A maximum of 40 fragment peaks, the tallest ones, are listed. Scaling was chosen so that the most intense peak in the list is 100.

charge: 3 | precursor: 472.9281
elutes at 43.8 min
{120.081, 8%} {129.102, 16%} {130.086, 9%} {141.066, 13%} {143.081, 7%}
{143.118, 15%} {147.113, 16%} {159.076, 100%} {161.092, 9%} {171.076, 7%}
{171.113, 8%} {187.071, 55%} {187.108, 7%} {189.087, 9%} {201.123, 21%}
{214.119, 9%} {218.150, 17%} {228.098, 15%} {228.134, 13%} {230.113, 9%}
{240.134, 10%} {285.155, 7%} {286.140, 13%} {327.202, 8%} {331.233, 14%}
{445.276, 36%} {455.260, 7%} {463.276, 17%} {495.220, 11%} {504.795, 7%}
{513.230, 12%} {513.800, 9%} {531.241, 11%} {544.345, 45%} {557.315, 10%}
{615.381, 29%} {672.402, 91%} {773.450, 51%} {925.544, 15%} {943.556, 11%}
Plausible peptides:
1. DAVSTGLTGAVNLAK: 0.99
Elemental formula: C60H105N17O22 | Matched intensity: 90% | Cleavages seen: 12 of 14 | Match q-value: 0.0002 | Source protein: Perilipin-4 (PLIN4, Q96Q06) | Location: 896-910 | Neutral mass: 1415.762 Da
Peak assignments: 147.113 is y1 +K; 218.150 is y2 +A; 331.233 is y3 +L; 445.276 is y4 +N; 544.345 is y5 +V; 615.381 is y6 +A; 672.402 is y7 +G; 773.450 is y8 +T; 943.556 is y10 +GL; 187.071 is b2 +DA; 286.140 is b3 +V; 531.241 is b6 +STG; 129.102 is y1-H2O; 130.086 is y1-NH3; 201.123 is y2-NH3; 925.544 is y10-H2O; 463.276 is y10-H2O(2+); 513.800 is y11-H2O(2+); 557.315 is y12-H2O(2+); 513.230 is b6-H2O; 159.076 is a2; 143.118 is internal AV-CO; 161.092 is internal ST-CO; 171.076 is internal ST-H2O; 171.113 is internal AV; 187.108 is internal VS; 189.087 is internal ST; 214.119 is internal VN; 228.134 is internal NL; 230.113 is internal TGA; 285.155 is internal AVN; 327.202 is internal VNL

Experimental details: The sample analysed here came from Homo sapiens. Experimental condition: material: right atrium biopsy; clinical group: mitral valve regurgitation; fraction: 5. Peptides were generated by digestion with trypsin. Fragmentation by HCD; spectra measured on Q Exactive.